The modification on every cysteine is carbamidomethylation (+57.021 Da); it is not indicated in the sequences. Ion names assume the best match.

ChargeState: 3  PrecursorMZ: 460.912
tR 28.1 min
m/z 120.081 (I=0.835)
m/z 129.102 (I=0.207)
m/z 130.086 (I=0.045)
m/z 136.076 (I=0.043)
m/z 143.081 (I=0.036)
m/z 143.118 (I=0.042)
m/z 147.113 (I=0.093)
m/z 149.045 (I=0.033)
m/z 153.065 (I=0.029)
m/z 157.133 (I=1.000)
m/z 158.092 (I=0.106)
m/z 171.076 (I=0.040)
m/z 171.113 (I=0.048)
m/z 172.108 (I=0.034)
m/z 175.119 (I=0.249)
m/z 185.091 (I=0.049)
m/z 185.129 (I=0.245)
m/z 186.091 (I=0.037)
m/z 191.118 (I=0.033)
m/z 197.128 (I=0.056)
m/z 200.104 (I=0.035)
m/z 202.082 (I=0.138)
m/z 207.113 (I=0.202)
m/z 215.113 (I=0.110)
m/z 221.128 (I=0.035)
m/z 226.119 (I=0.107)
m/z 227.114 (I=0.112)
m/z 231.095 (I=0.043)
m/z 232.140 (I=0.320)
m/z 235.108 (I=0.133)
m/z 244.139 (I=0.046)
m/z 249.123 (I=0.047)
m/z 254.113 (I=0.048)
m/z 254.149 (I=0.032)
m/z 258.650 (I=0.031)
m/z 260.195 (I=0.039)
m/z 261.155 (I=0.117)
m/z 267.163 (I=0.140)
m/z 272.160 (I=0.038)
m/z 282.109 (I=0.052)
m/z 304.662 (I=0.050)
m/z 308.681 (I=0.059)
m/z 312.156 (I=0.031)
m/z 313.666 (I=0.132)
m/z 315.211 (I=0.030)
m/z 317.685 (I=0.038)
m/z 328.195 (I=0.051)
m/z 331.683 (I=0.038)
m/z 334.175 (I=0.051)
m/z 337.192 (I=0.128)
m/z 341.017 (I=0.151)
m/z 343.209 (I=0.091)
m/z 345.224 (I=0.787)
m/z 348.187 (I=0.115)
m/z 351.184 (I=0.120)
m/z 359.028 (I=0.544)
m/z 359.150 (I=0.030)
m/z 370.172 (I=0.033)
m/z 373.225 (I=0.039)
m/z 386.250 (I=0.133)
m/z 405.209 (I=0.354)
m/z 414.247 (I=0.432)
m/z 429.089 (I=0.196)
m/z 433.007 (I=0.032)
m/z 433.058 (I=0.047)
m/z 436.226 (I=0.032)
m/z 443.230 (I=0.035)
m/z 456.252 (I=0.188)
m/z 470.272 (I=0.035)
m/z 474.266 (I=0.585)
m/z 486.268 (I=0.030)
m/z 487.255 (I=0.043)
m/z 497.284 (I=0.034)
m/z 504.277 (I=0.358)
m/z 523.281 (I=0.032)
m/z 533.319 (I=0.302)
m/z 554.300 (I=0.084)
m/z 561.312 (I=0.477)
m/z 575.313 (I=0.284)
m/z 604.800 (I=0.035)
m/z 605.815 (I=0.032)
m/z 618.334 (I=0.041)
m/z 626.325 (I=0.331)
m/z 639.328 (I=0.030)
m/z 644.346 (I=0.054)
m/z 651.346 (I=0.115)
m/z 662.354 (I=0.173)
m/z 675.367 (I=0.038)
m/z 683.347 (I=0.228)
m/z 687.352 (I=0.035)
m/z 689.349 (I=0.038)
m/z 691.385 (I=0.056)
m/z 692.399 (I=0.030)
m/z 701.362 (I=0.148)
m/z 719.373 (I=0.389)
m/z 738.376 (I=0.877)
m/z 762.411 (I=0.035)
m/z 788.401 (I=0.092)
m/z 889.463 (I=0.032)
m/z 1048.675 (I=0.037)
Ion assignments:
mz,ion
120.08,F immonium
345.22,y(3)
474.27,y(4)
719.37,b(7)
232.14,y(2)
575.31,y(5)
175.12,y(1)
456.25,y(4)-H2O
662.35,b(6)
701.36,b(7)-H2O
351.18,b(7)-H2O^2
215.11,y(2)-NH3
226.12,b(2)-H2O
158.09,y(1)-NH3
788.40,b(8)-H2O
644.35,b(6)-H2O
328.20,y(3)-NH3
331.68,b(6)^2
Candidate sequences: {"DKVAFTGSTEIGR": "90%"}
Protein match: Aldehyde dehydrogenase, mitochondrial (ALDH2, P05091)
Protein's organism: Homo sapiens
Measured neutral mass: 1379.714 Da
Looks chimeric with: AISFVGSNK [z=2] - y(1) 147.11, b(2) 185.13, y(2) 261.16, b(3) 272.16, y(3) 348.19, y(4) 405.21, y(5) 504.28, y(6) 651.35, y(7) 738.38

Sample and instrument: The sample originates from Homo sapiens. Fragmentation by HCD.